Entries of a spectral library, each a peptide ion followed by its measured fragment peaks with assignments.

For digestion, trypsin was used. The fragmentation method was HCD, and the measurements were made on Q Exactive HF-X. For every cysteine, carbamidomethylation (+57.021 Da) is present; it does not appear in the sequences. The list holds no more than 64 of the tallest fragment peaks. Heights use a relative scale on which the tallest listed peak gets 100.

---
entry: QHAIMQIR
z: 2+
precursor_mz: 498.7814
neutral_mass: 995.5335
ions:
  101.073: 4.4  # a1
  110.073: 17.9  # H immonium
  120.083: 3.3
  129.104: 21.0
  130.088: 6.6
  136.078: 16.9
  147.115: 11.8
  173.131: 9.7
  175.121: 17.2  # y1
  176.084: 3.8
  185.167: 5.4
  187.146: 2.8
  197.131: 4.7
  201.126: 3.8
  209.107: 4.7  # int(HA)
  215.142: 6.4
  220.122: 31.8
  221.106: 34.5
  240.138: 2.9
  246.184: 9.2
  248.117: 33.4  # b2-H2O
  249.101: 69.7  # b2-NH3
  253.169: 8.7
  260.111: 2.9  # int(MQ)
  266.128: 7.7  # b2
  270.196: 2.9  # y2-H2O
  271.179: 3.4  # y2-NH3
  288.207: 4.7  # y2
  292.145: 5.1
  300.926: 3.8
  319.156: 7.4  # b3-H2O
  320.139: 36.4  # b3-NH3
  337.164: 4.5  # b3
  371.201: 3.3
  382.213: 2.8
  385.198: 3.4
  399.238: 6.5  # y3-NH3
  405.231: 11.7
  416.267: 11.7  # y3
  432.239: 3.1  # b4-H2O
  433.225: 9.5  # b4-NH3
  434.751: 19.2  # y7^2+
  439.236: 3.0
  442.236: 4.7
  456.263: 7.8
  476.241: 3.6
  480.769: 4.9
  481.261: 11.7
  489.775: 60.3  # p-H2O^2+
  530.285: 2.9  # y4-NH3
  547.309: 46.0  # y4
  552.290: 4.1
  575.305: 2.8
  576.310: 4.3
  660.395: 42.1  # y5
  675.385: 3.9
  692.334: 2.8  # b6-NH3
  724.335: 3.1
  731.433: 100.0  # y6
  741.411: 2.8
  752.404: 3.3
  769.387: 4.8
  797.461: 3.9
  818.453: 2.9
Estimated confidence: confident, 99%

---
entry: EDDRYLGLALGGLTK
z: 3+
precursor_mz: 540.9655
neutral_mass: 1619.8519
ions:
  101.073: 5.5
  102.057: 8.4  # a1
  120.083: 31.3
  129.104: 23.0  # y1-H2O
  130.088: 7.8  # y1-NH3
  131.083: 7.1
  136.078: 21.2  # Y immonium
  143.120: 15.4  # int(LG-CO)
  147.115: 18.7  # y1
  157.136: 23.8  # int(LA-CO)
  171.115: 12.8  # int(LG)
  173.131: 5.3
  185.131: 14.1  # int(LA)
  185.167: 52.7
  187.110: 9.5
  197.131: 5.4  # int(LT-H2O)
  199.184: 6.8
  200.106: 12.8
  213.163: 21.4
  215.142: 8.8  # int(LT)
  217.088: 7.1  # a2
  227.179: 6.0
  228.138: 17.5  # int(LGG)
  230.153: 8.3  # y2-H2O
  242.153: 11.0  # int(GLA)
  248.163: 24.5  # y2
  249.127: 6.0
  294.694: 6.5  # y6^2+
  299.175: 9.1  # int(ALGG)
  300.938: 11.3
  313.192: 8.0
  329.187: 7.5  # int(GGLT)
  341.223: 5.9  # int(LGGL)
  355.239: 7.1  # int(LGLA)
  361.251: 5.4  # y3
  382.687: 11.4
  402.250: 5.4
  411.202: 5.4
  418.271: 10.0  # y4
  467.741: 13.7
  475.294: 100.0  # y5
  498.201: 15.4  # b4-H2O
  515.337: 5.9
  516.211: 5.7  # b4
  522.315: 12.9
  523.296: 23.4
  573.367: 6.8
  588.379: 61.5  # y6
  659.418: 69.5  # y7
  661.268: 23.6  # b5-H2O
  662.406: 23.2
  679.273: 8.7  # b5
  772.498: 6.4  # y8
  791.452: 73.7
  829.523: 20.5  # y9
  831.372: 36.0  # b7-H2O
  849.385: 59.1  # b7
  863.529: 5.3
  934.469: 7.6  # a8
  944.460: 11.9  # b8-H2O
  962.468: 19.4  # b8
  1015.493: 9.2  # b9-H2O
  1033.512: 19.3  # b9
  1034.501: 9.5
Estimated confidence: confident, 99%

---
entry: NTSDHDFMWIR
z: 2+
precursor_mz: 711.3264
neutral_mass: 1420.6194
ions:
  110.073: 10.4  # H immonium
  120.083: 27.3  # F immonium
  129.104: 4.6
  136.078: 28.2
  147.114: 3.7
  175.121: 7.7  # y1
  183.152: 4.6
  187.147: 2.6
  188.106: 3.9  # a2
  199.183: 2.5
  200.142: 4.1
  211.147: 4.2
  212.106: 4.1
  216.101: 4.8  # b2
  228.137: 2.7
  254.154: 2.6
  266.153: 3.1
  272.173: 3.3
  283.148: 29.7
  291.137: 3.7
  300.949: 2.9
  305.186: 5.0
  308.163: 7.3
  309.185: 100.0
  311.144: 6.3
  325.191: 10.8
  334.216: 6.3
  369.184: 3.2
  386.219: 3.0
  403.165: 2.7
  426.171: 4.5
  474.288: 3.9  # y3
  502.745: 8.1  # y7^2+
  566.230: 3.1
  588.337: 2.6
  595.288: 3.1
  596.278: 4.7
  603.782: 5.3  # y9^2+
  605.330: 3.3  # y4
  612.318: 52.6
  616.329: 3.2
  654.305: 3.6  # y10^2+
  679.316: 3.9
  694.305: 4.0
  699.676: 2.6
  702.314: 5.7  # p-H2O^2+
  702.814: 11.3  # p-NH3^2+
  725.403: 23.6
  748.370: 4.0
  752.397: 6.7  # y5
  773.865: 3.2
  838.490: 15.2
  847.403: 7.3
  867.432: 6.7  # y6
  903.945: 7.2
  939.543: 4.7
  996.562: 9.0
  1004.495: 4.3  # y7
  1093.579: 2.6
  1094.520: 2.8
  1111.591: 17.8
  1119.509: 2.9  # y8
  1191.557: 15.0
  1206.536: 4.7  # y9
Estimated confidence: confident, 99%

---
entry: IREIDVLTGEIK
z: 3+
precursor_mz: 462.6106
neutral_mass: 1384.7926
ions:
  102.057: 7.0  # E immonium
  110.073: 12.5
  120.083: 21.2
  129.104: 11.4  # y1-H2O
  130.088: 8.7  # y1-NH3
  131.120: 4.2
  143.120: 17.4
  147.115: 14.8  # y1
  158.095: 4.4
  159.078: 5.4
  171.115: 7.0
  173.131: 8.9
  175.074: 7.3
  175.121: 23.2
  183.115: 5.5
  201.126: 47.4
  203.069: 6.9
  215.142: 7.3
  229.120: 27.2
  235.123: 17.0
  242.669: 5.4
  246.159: 34.0
  257.143: 4.2
  260.200: 23.1  # y2
  285.139: 8.0
  288.123: 19.4  # int(TGE)
  298.143: 5.0
  314.182: 8.5  # b5^2+
  330.196: 6.3
  340.714: 4.5
  347.232: 6.4
  348.206: 6.7
  359.245: 29.0
  371.239: 5.9
  398.233: 5.7
  398.737: 6.4
  399.239: 6.4  # b3
  401.210: 7.9  # int(LTGE)
  446.275: 83.6
  451.212: 4.5
  478.277: 6.5
  500.229: 8.9
  502.342: 4.5
  512.326: 3.9  # b4
  540.263: 4.0
  543.296: 16.0
  547.316: 63.8  # y5
  561.306: 91.6
  564.302: 4.0
  573.380: 11.8
  597.286: 12.2
  627.354: 100.0  # b5
  642.391: 7.6  # y6-H2O
  660.401: 18.2  # y6
  672.452: 4.5
  682.374: 12.9
  692.359: 5.8
  696.383: 45.2
  710.371: 38.0
  726.423: 58.5  # b6
  731.413: 5.5
  807.417: 4.3
  825.428: 16.3
  839.511: 7.3  # b7
Estimated confidence: confident, 99%

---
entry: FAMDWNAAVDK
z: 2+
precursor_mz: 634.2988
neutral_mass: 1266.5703
ions:
  102.057: 4.9
  104.055: 13.8  # M immonium
  110.073: 4.4
  120.083: 100.0  # F immonium
  129.104: 18.1  # y1-H2O
  130.088: 5.4  # y1-NH3
  131.083: 4.9
  136.078: 17.3
  147.115: 12.2  # y1
  159.078: 4.5
  159.094: 7.2  # W immonium
  171.115: 5.7  # int(AV)
  175.121: 26.5
  181.100: 4.7
  183.152: 4.8
  187.147: 17.8
  191.120: 44.3  # a2
  199.110: 4.4
  199.183: 15.4
  215.142: 14.1
  219.116: 39.3  # b2
  227.179: 5.0
  231.100: 6.5
  241.085: 4.4
  247.078: 4.2  # int(MD)
  262.144: 9.6  # y2
  276.138: 5.6
  341.223: 5.5
  361.212: 6.8  # y3
  401.292: 5.5
  416.231: 19.9
  432.252: 8.9  # y4
  503.288: 9.1  # y5
  519.317: 6.3
  554.780: 5.6
  557.266: 7.6
  558.241: 4.4
  582.809: 4.2
  588.283: 8.3
  612.885: 17.0
  617.334: 11.9  # y6
  625.890: 5.1
  627.388: 6.2
  651.287: 4.9
  686.357: 6.4
  701.340: 6.3
  750.355: 5.4
  803.416: 16.8  # y7
  830.376: 10.7
  833.421: 6.3
  842.385: 8.6
  868.499: 4.1
  918.444: 25.1  # y8
  920.458: 4.8
  924.538: 10.6
  929.460: 5.4
  932.480: 4.7
  961.486: 7.5
  1037.626: 9.7
  1043.491: 15.9
  1049.487: 24.9  # y9
  1094.676: 8.0
  1120.526: 9.0  # y10
  1121.515: 4.2
Estimated confidence: confident, 99%